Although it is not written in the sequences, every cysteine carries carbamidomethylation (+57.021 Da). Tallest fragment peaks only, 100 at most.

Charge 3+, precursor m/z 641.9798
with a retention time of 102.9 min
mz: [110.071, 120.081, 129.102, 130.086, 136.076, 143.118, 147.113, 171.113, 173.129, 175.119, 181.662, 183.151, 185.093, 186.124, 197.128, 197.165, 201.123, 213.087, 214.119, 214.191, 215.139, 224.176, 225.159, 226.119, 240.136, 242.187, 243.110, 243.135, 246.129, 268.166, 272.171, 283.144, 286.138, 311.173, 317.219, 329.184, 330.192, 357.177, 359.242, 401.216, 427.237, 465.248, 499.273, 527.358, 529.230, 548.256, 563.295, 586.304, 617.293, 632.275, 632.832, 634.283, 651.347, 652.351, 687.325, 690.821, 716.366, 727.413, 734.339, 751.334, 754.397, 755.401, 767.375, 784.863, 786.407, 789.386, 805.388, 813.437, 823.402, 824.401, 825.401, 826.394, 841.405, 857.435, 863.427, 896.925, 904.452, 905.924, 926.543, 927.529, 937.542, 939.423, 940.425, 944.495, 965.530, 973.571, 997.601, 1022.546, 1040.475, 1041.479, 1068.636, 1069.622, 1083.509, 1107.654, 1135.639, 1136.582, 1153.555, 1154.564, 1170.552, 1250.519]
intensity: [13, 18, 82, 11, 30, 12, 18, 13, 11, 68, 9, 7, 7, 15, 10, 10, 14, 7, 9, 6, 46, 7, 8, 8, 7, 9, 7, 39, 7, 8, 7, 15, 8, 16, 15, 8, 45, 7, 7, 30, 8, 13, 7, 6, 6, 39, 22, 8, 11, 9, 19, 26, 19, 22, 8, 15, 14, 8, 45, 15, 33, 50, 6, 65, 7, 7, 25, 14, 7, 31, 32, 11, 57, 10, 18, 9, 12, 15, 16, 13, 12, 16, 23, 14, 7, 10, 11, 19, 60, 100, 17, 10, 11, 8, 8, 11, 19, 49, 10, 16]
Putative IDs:
  LEITSLGDESCRPQYR | 0.99
Formula: C80H130N24O29S; Calculated mass: 1922.9156 Da; Explained intensity: 27%; Observed mass: 1922.918 Da; Order taken from the database: G7-D8, E9-R12, P13-Y15
Fragment ions:
ion	m/z
imm Y	136.076
y1	175.119
a2	215.139
b2	243.135
int. LGD	286.138
y8++	548.256
y4	563.295
y10++	634.283
y11++	690.821
y12++	734.339
y13++	784.863
y14++	841.405
y15-H2O++	896.925
y15++	905.924
y10-NH3	1250.519

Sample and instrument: The sample originates from Mycobacterium tuberculosis H37Rv. enzyme=trypsin. The peptides were measured on Orbitrap Eclipse.